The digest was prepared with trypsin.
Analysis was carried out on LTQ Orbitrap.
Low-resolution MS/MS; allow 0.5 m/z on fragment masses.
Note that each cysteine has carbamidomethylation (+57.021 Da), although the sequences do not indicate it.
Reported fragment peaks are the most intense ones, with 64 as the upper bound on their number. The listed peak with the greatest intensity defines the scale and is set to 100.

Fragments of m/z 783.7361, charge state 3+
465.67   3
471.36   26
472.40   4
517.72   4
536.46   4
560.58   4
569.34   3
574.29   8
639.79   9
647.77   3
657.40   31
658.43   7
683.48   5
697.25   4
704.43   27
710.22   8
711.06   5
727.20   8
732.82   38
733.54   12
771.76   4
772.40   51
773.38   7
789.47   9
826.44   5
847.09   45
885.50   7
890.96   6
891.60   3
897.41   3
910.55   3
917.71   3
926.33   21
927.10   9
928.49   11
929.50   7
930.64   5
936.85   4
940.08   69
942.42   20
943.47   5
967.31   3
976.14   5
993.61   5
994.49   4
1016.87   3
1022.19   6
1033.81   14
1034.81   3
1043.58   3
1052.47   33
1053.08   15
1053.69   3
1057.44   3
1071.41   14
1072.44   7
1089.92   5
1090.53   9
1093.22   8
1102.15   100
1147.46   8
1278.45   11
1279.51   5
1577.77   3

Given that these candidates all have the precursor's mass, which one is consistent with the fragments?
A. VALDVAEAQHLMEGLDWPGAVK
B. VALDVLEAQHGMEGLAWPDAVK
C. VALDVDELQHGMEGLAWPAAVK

Which one? A, VALDVAEAQHLMEGLDWPGAVK. b and y ions matched to peaks: 31 for A, 9 for B and 9 for C.

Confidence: 99%
Annotated peaks:
y5 471.36
y5+i 472.40
b10²⁺ 517.72
b6 569.34
b11²⁺ 574.29
b12²⁺ 639.79
y6 657.40
b13²⁺ 704.43
b14²⁺ 732.82
y7 772.40
y7+i 773.38
b15²⁺ 789.47
y15²⁺ 826.44
b16²⁺ 847.09
y8 885.50
y16²⁺ 890.96
b9 897.41
y17²⁺ 926.33
b17²⁺ 940.08
y9 942.42
y9+i 943.47
y18²⁺ 976.14
b19²⁺ 1016.87
y19²⁺ 1033.81
b20²⁺ 1052.47
y10 1071.41
y10+i 1072.44
y20²⁺ 1090.53
b21²⁺ 1102.15
b11 1147.46
b12 1278.45
b12+i 1279.51
b15 1577.77